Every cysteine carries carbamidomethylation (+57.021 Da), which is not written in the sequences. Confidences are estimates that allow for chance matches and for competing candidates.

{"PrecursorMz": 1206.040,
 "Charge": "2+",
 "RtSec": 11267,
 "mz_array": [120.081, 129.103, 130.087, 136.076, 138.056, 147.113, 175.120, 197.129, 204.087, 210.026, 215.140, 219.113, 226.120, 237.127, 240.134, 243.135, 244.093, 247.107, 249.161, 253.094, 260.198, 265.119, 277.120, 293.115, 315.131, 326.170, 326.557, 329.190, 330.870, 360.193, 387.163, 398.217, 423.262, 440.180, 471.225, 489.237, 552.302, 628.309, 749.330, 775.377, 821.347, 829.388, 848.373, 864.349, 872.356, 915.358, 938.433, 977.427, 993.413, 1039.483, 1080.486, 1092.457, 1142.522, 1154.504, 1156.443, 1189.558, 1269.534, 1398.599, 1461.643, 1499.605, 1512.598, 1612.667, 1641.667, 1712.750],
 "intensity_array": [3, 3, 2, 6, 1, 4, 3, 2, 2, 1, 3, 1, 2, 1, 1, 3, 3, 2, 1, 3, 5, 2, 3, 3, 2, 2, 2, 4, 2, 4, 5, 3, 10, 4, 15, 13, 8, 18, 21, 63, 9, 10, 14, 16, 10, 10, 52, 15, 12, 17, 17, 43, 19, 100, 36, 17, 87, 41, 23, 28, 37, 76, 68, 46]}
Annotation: y1 = 147.11; y2 = 260.20; y3 = 423.26; y4 = 552.30; y9 = 1142.52; b3 = 387.16; b5 = 628.31; b6 = 775.38; b7 = 938.43; b8 = 1039.48; b9 = 1154.50; b10 = 1269.53; b11 = 1398.60; b12 = 1512.60; b13 = 1641.67; b13^2+ = 821.35; y1-H2O = 129.10; y1-NH3 = 130.09; int. AF = 219.11; int. DQ = 244.09; int. YT-H2O = 247.11; int. YT = 265.12; int. FE = 277.12; int. EY = 293.12; int. NEA = 315.13; int. FEY = 440.18; imm F = 120.08; imm Y = 136.08
Match: DRDQLFYTDDENEAFEYLK
Probability correct: 99%
Also possible: -
PTMs: none; Chemical formula: C107H151N25O39; Explained intensity: 56%; Bonds covered: 14 of 18; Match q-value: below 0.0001; Source protein: Lysine decarboxylase domain-containing protein (BN1205_060750, B9Q6L3); Precursor neutral mass: 2410.065 Da

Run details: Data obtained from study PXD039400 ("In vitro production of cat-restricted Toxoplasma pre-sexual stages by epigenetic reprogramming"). The study covers Homo sapiens and Toxoplasma gondii RH. Recorded for this sample: strain: RH AP2XII-1 mAID / AP2XI-2 mAID; material: infected human foreskin fibroblast cells; genotype: AP2XII-1 and AP2XI-2 conditional double knockdown (auxin-inducible degron); treatment: indole-3-acetic acid (AP2 depletion); time: 48 h; medium: DMEM with 10% fetal bovine serum. Proteolysis was carried out with trypsin. Note that the instrument was Q Exactive HF.